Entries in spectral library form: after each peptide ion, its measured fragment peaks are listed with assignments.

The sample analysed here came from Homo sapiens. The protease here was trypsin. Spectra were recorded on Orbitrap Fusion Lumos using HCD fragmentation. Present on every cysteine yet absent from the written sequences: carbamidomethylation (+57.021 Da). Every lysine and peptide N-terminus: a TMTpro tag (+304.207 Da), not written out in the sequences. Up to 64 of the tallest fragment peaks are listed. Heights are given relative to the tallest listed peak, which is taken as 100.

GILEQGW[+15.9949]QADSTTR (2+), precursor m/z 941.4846
175.0864 2
175.1188 4 y1
178.4002 7
178.4049 100
178.4116 92
178.4164 7
199.7860 3
219.3685 2
230.1698 7
362.2352 5 b1
447.3238 3 a2
464.2459 18 y4
475.3206 5 b2
588.4037 8 b3
629.1586 2
650.3119 2 y6
717.4473 6 b4
778.3676 2 y7
845.5038 3 b5
902.5268 4 b6
909.9413 5
910.0123 2
910.4799 6
929.3104 3
932.9806 8
1037.4642 3 y9
1038.4670 5
1051.9034 2
1099.5964 2
1104.6010 2 b7
1135.5428 2
1148.5056 2 y10-NH3
1155.1907 2
1165.5222 3 y10
1166.5260 8
1294.5692 2 y11
1295.5638 4
1407.6416 5 y12
1408.6466 8
1418.7203 3 b10
1419.7241 5
1443.8501 2
1505.2642 3
1521.7341 3
1552.0203 2
1578.7551 4
1650.7838 3
1653.8019 4
1704.8058 5
1708.8296 3
1709.8209 5
1720.8311 9
1721.8269 28
1725.8363 16
1726.8408 23
1727.8451 31
1752.8282 4
1755.8275 3
1821.4086 9
1877.8615 2
1883.9086 2
1886.1869 3
1886.4342 5
1887.5914 2
Confidence in the match: 90%